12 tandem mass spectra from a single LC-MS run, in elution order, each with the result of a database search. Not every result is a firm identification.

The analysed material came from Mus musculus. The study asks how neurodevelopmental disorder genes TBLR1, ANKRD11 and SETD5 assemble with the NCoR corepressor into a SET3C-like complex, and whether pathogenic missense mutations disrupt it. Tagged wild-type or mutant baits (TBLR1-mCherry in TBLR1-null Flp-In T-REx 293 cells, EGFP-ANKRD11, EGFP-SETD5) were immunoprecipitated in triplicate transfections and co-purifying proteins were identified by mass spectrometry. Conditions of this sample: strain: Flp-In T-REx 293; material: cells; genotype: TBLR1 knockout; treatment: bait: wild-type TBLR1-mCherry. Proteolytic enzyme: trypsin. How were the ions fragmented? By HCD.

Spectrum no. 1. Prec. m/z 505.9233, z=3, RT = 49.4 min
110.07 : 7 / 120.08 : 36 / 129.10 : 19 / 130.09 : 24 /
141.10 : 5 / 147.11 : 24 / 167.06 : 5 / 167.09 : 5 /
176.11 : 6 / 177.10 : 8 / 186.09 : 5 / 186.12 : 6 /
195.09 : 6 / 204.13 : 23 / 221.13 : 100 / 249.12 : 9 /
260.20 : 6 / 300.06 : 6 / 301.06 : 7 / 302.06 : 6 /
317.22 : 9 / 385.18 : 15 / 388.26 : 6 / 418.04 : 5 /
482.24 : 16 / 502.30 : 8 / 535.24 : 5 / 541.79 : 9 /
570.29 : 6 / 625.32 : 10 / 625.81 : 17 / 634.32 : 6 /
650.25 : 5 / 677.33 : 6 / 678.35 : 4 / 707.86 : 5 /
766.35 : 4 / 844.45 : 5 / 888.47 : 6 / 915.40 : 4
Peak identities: no ion series assigned
First choice: unidentified

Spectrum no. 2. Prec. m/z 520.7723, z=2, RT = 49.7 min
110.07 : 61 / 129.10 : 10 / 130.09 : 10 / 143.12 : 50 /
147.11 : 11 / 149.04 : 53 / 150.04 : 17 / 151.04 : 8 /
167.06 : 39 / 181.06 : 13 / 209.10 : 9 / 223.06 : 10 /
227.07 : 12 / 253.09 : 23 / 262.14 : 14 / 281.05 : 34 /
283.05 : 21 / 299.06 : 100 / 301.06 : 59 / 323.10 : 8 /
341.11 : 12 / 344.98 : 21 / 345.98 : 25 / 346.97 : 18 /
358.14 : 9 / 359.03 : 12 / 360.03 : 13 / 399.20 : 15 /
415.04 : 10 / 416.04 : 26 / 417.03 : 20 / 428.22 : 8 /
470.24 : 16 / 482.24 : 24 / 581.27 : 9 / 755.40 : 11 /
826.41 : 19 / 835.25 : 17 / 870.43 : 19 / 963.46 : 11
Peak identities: 147.11 [y1], 428.22 [y4], 755.40 [y7], 870.43 [y8], 129.10 [y1-H2O], 130.09 [y1-NH3], 143.12 [a1], 110.07 [immonium H]
First choice: [+57.0215]-IDDIVSGHK
Assignment confidence: moderate

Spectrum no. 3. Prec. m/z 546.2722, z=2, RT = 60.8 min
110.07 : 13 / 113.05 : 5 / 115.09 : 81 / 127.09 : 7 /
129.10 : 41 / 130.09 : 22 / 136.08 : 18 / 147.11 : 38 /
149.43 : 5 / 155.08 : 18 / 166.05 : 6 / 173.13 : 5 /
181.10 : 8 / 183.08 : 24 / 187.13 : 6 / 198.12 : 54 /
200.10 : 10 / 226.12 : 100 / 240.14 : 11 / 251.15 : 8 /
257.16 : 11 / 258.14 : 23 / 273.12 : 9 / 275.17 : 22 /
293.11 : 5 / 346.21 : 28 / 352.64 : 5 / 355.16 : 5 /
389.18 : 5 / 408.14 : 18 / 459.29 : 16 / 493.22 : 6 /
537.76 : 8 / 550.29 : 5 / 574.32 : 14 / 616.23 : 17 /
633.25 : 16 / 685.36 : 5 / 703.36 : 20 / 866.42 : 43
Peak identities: 147.11 [y1], 275.17 [y2], 346.21 [y3], 459.29 [y4], 574.32 [y5], 703.36 [y6], 866.42 [y7], 226.12 [b2], 389.18 [b3], 633.25 [b5], 129.10 [y1-H2O], 130.09 [y1-NH3], 257.16 [y2-H2O], 258.14 [y2-NH3], 685.36 [y6-H2O], 616.23 [b5-NH3], 198.12 [a2], 537.76 [precursor-NH3^2], 200.10 [internal AQ], 293.11 [internal YE], 408.14 [internal YED], 136.08 [immonium Y]
First choice: [+26.0157]-AQYEDIAQK
Assignment confidence: strong

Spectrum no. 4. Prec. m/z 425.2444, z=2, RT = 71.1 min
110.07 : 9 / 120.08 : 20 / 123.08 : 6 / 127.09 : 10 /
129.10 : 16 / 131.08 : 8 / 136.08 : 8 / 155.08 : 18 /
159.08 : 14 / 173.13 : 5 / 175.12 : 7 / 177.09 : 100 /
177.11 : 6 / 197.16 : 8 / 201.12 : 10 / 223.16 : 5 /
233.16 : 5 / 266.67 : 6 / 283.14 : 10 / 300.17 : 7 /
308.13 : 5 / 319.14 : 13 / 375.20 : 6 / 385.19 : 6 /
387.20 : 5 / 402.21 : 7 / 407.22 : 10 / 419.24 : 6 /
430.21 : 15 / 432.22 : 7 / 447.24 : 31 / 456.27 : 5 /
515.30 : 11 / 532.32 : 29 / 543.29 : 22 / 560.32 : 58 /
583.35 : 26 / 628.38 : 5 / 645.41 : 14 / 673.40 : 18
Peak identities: 177.09 [y2], 300.17 [b3], 447.24 [b4], 560.32 [b5], 673.40 [b6], 159.08 [y2-H2O], 283.14 [b3-NH3], 430.21 [b4-NH3], 543.29 [b5-NH3], 419.24 [a4], 532.32 [a5], 645.41 [a6], 173.13 [internal LS-CO], 201.12 [internal LS], 319.14 [internal GNF], 375.20 [internal NFI], 432.22 [internal GNFI], 120.08 [immonium F]
First choice: KGNFILSA
Assignment confidence: strong

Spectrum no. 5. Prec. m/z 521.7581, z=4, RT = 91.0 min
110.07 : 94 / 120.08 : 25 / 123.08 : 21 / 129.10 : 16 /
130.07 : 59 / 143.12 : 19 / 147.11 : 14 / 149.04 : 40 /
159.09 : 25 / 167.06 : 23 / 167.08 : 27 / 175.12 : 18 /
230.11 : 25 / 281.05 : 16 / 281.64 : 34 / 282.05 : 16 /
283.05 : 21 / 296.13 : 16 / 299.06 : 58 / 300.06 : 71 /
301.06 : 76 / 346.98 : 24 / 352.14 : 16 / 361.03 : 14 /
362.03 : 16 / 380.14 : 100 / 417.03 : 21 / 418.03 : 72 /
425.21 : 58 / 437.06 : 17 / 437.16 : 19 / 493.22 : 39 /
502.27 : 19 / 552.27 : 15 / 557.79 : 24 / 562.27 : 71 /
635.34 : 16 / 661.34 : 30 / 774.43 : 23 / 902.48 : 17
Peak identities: 175.12 [y1], 425.21 [y3], 562.27 [y4], 281.64 [y4^2], 661.34 [y5], 774.43 [y6], 902.48 [y8], 502.27 [y9^2], 552.27 [b4], 557.79 [y10-NH3^2], 230.11 [internal TGA], 110.07 [immonium H], 159.09 [immonium W]
First choice: [+42.0106]-C[+57.0215]VHIWNTQTGALVHSYR
Assignment confidence: moderate

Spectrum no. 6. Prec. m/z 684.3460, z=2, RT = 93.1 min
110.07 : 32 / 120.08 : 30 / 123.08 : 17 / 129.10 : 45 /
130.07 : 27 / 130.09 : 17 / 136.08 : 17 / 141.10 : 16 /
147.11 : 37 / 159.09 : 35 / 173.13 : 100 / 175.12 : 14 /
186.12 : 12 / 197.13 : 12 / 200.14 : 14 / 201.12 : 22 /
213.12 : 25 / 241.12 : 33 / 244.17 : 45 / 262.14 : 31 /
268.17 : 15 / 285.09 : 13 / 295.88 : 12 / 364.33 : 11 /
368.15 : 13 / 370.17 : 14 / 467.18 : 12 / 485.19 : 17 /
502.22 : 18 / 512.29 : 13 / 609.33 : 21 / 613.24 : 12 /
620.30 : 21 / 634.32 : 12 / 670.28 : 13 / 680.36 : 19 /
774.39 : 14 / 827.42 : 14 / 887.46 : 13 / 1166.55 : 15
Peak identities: 147.11 [y1], 244.17 [y2], 241.12 [b2], 370.17 [b3], 485.19 [b4], 613.24 [b5], 129.10 [y1-H2O], 130.09 [y1-NH3], 467.18 [b4-H2O], 213.12 [a2], 268.17 [internal PAV], 512.29 [internal PFPAV], 120.08 [immonium F]
First choice: [+26.0157]-VDEDQPFPAVPK
Assignment confidence: strong

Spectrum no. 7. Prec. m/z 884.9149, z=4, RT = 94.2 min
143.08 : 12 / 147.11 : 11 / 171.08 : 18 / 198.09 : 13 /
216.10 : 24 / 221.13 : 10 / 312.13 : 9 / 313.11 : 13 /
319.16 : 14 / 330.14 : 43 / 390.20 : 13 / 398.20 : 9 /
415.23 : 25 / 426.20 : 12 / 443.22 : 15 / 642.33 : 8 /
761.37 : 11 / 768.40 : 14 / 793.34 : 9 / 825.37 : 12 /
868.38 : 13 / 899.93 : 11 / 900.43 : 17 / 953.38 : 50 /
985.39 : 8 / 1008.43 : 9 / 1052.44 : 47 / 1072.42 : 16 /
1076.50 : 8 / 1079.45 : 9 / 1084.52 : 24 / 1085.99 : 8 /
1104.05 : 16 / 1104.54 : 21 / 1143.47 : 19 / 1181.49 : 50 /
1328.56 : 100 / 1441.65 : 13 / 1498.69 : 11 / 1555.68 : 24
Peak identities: 147.11 [y1], 825.37 [y7], 985.39 [y8], 1072.42 [y9], 1143.47 [y10], 899.93 [b15^2], 1084.52 [b19^2], 761.37 [y7-CH4SO], 1008.43 [y9-CH4SO], 900.43 [b15^2 13C]
First choice: [+57.0215]-TFQGHTNEVNAIKWDPTGNLLASC[+57.0215]SDDM[+15.9949]TLK
Assignment confidence: very weak
Competing matches: TFQGHTNEVNAIK[+57.0215]WDPTGNLLASC[+57.0215]SDDM[+15.9949]TLK (very weak)

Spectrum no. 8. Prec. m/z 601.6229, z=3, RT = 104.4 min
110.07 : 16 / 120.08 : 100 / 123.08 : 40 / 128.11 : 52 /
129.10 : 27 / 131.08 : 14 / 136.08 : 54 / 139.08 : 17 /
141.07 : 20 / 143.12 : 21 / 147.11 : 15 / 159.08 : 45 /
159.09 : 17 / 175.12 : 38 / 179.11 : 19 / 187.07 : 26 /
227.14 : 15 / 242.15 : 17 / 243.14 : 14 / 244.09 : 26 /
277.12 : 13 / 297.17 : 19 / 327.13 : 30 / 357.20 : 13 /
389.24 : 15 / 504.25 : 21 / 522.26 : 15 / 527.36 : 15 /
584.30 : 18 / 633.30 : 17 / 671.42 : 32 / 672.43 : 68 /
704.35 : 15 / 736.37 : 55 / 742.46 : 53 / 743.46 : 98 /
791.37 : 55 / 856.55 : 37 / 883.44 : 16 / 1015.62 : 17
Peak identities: 147.11 [y1], 389.24 [y3], 633.30 [y5], 704.35 [y6], 791.37 [y7], 522.26 [b4], 736.37 [b6], 883.44 [b7], 129.10 [y1-H2O], 120.08 [immonium F], 136.08 [immonium Y]
First choice: [+26.0157]-KFGYVDFESAEDLEK
Assignment confidence: weak

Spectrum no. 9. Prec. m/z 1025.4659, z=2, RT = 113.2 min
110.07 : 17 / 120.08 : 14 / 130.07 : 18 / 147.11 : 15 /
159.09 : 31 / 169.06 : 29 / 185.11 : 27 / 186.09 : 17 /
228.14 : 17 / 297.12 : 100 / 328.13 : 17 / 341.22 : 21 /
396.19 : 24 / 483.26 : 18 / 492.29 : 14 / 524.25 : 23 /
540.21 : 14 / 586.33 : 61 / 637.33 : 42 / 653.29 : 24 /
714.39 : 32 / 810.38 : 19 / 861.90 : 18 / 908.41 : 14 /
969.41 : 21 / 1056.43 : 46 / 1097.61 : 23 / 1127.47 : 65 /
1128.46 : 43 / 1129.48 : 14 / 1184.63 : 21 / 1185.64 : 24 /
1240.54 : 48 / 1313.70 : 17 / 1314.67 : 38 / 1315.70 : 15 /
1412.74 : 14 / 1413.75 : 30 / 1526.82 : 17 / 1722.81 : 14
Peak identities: 147.11 [y1], 492.29 [y4], 969.41 [y8], 1056.43 [y9], 1127.47 [y10], 1240.54 [y11], 1722.81 [y16], 861.90 [y16^2], 328.13 [b2], 810.38 [b7], 185.11 [a1], 341.22 [internal NLL], 483.26 [internal PTGNL], 159.09 [immonium W]
First choice: [+26.0157]-WDPTGNLLASC[+57.0215]SDDMTLK
Assignment confidence: weak

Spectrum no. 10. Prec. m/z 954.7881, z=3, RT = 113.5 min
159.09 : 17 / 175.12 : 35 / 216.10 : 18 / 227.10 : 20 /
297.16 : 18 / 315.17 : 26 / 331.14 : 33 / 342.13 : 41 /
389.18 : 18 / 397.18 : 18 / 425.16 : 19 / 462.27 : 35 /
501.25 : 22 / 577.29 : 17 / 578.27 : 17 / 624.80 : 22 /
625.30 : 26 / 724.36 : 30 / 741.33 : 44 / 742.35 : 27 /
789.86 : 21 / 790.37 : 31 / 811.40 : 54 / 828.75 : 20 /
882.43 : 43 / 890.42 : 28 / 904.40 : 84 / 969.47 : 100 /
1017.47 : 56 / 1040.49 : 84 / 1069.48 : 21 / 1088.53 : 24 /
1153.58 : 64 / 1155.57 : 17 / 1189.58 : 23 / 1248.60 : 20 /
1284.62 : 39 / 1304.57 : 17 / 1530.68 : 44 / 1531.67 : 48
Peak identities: 175.12 [y1], 462.27 [y4], 577.29 [y5], 724.36 [y6], 811.40 [y7], 882.43 [y8], 969.47 [y9], 1040.49 [y10], 1153.58 [y11], 1284.62 [y12], 331.14 [b2], 1069.48 [b10], 216.10 [internal TN], 397.18 [internal NPNA], 159.09 [immonium W]
First choice: [+57.0215]-WSPTGPGTNNPNANLMLASASFDSTVR
Assignment confidence: very weak

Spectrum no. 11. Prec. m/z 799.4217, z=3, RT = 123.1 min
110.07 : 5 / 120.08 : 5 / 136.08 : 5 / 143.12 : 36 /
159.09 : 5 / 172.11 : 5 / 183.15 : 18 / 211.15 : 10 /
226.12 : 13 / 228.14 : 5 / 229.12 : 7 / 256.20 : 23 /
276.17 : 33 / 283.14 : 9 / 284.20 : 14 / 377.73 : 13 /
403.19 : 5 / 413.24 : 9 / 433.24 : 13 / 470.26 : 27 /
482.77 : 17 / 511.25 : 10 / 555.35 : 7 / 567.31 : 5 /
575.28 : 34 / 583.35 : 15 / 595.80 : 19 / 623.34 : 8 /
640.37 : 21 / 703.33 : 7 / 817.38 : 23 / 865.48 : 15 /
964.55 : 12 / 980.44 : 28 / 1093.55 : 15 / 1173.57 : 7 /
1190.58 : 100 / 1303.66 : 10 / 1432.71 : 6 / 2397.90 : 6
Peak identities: 276.17 [y2], 575.28 [y5], 703.33 [y6], 817.38 [y7], 980.44 [y8], 1190.58 [y10], 595.80 [y10^2], 1303.66 [y11], 1432.71 [y12], 284.20 [b2], 413.24 [b3], 470.26 [b4], 583.35 [b5], 640.37 [b6], 865.48 [b8], 964.55 [b9], 143.12 [a1], 256.20 [a2], 555.35 [a5], 183.15 [internal LP-CO], 211.15 [internal LP], 226.12 [internal PQ], 229.12 [internal VE], 283.14 [internal GPQ], 567.31 [internal PQVEL], 136.08 [immonium Y]
First choice: [+57.0215]-ILEGLGPQVELPLYNQPSDTR
Assignment confidence: moderate

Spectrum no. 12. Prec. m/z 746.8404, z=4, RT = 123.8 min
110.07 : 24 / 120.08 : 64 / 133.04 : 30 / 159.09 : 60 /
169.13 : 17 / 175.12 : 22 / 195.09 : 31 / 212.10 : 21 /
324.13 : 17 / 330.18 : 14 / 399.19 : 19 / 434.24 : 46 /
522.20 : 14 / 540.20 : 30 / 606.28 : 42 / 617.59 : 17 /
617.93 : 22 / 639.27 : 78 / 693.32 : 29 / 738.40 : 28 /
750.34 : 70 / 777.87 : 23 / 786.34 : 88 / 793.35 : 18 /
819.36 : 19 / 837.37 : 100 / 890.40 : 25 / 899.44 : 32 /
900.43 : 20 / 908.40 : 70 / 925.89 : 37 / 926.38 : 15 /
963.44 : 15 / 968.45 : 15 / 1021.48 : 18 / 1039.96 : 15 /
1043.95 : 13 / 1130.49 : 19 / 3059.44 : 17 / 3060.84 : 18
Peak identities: 175.12 [y1], 434.24 [y4], 606.28 [y6], 693.32 [y7], 750.34 [y8], 837.37 [y9], 908.40 [y10], 777.87 [y16^2], 195.09 [b2], 324.13 [b3], 540.20 [b5], 639.27 [b6], 786.34 [b7], 1130.49 [b10], 925.89 [b16^2], 330.18 [y3-NH3], 819.36 [y9-H2O], 890.40 [y10-H2O], 522.20 [b5-H2O], 212.10 [internal NP], 110.07 [immonium H], 120.08 [immonium F], 133.04 [immonium C(cam)], 159.09 [immonium W]
First choice: GHESEVFIC[+57.0215]AWNPVSDLLASGSGDSTAR plus a sodium ion in place of a proton (+21.982 Da), site not determined
Assignment confidence: strong